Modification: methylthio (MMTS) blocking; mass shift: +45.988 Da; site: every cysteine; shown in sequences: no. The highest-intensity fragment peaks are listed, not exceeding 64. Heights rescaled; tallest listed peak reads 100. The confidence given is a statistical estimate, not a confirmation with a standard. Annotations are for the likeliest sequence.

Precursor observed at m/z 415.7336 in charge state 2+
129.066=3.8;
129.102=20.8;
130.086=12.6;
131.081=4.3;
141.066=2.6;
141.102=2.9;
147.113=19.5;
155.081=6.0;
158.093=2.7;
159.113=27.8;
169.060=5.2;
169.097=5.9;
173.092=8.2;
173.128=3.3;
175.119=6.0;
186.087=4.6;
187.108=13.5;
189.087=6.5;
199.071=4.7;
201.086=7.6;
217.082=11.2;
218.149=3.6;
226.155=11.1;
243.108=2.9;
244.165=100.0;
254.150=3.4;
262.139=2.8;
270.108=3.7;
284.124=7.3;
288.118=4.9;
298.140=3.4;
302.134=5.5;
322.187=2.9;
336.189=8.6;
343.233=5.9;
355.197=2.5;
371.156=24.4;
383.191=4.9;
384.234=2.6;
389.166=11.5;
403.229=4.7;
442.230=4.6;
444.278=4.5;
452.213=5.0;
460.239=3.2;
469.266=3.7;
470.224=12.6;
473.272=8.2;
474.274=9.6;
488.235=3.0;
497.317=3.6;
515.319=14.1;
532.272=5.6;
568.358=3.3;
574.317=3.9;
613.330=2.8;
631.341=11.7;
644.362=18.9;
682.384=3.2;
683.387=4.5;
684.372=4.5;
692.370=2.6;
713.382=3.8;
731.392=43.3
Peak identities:
147.113,y1 +K
244.165,y2 +P
343.233,y3 +V
444.278,y4 +T
515.319,y5 +A
644.362,y6 +E
731.392,y7 +S
187.108,b2 +VS
488.235,b5 +EAT
129.102,y1-H2O
130.086,y1-NH3
226.155,y2-H2O
713.382,y7-H2O
169.097,b2-H2O
298.140,b3-H2O
470.224,b5-H2O
159.113,a2
460.239,a5
155.081,internal AT-H2O
173.092,internal AT
189.087,internal SE-CO
199.071,internal SE-H2O
201.086,internal EA
217.082,internal SE
270.108,internal SEA-H2O
284.124,internal EAT-H2O
288.118,internal SEA
302.134,internal EAT
389.166,internal SEAT
Match: VSEATVPK (confidence 99%)
PTMs: none; Molecular formula: C36H63N9O13; Matched intensity: 70%; Bond coverage: 7 of 7; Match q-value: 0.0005; Neutral mass: 829.453 Da; Residues whose order the peaks leave open: none
Another precursor seems to contribute: RVQLADK, 2+, precursor 415.25. Ions: y2 262.139, b3 384.234, b4 497.317, b5 568.358, y5 574.317, b6 683.387

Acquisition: The sample was sourced from Marchantia polymorpha. The proteins were cleaved with trypsin. Acquisition: HCD on Orbitrap Exploris 480.